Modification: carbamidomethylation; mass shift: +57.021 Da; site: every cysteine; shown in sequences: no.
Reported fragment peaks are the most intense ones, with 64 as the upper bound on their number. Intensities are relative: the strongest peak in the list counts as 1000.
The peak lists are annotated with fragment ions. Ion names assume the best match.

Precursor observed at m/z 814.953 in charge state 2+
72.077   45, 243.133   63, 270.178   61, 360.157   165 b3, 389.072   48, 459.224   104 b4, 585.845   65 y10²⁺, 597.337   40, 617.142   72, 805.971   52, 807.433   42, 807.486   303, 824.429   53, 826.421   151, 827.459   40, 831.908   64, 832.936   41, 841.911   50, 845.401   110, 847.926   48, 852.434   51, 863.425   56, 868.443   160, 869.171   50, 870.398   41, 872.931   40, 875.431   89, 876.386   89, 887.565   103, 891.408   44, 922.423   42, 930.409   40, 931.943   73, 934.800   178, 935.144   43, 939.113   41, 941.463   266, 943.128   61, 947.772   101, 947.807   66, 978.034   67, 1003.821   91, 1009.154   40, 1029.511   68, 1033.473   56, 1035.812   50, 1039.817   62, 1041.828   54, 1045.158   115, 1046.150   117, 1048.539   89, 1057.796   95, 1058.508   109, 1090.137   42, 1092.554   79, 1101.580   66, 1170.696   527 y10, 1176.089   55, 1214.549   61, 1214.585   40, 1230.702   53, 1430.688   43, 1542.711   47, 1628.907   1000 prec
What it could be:
#1 MVEVPYPLVDIVVR	60%

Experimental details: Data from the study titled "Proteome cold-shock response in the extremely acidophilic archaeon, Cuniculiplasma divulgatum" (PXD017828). The sample comes from Cuniculiplasma divulgatum. Recorded for this sample: strain: S5 (JCM 30642T); material: cells; medium: modified DSMZ medium 88. The sample was digested using trypsin.